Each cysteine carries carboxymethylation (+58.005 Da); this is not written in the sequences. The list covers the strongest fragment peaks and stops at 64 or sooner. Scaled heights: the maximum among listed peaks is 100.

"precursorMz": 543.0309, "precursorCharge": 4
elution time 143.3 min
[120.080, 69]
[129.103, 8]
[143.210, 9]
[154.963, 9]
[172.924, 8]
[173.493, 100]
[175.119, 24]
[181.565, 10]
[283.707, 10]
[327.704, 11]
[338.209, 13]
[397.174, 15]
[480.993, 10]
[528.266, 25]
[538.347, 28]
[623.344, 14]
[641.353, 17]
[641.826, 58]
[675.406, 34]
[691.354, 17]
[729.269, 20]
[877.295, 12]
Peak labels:
mz,ion
120.080,imm(F)
641.826,y10²⁺
675.406,y5
538.347,y4
528.266,b5
175.119,y1
641.353,b6
691.354,y11²⁺
623.344,b6-H2O
338.209,y5²⁺
Candidate sequences:
* LPSETIFVGCEFLHHLLR (prob. 90%)
Mods: only the fixed ones
Formula: C100H153N25O27S
Calculated monoisotopic mass: 2168.1088 Da
Mass error: -6.6 ppm
Share of listed intensity explained: 57%
Bonds covered: 7 of 17
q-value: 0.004
Residues the ladder does not order: L1-T5, G9-L13, H15-L17

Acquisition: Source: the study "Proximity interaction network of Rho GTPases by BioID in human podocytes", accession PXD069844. Material from Homo sapiens was analysed. The sample: material: immortalized podocytes, streptavidin pulldown. Enzymatic digestion was performed using trypsin. The mass spectrometer used for acquisition was Orbitrap Fusion.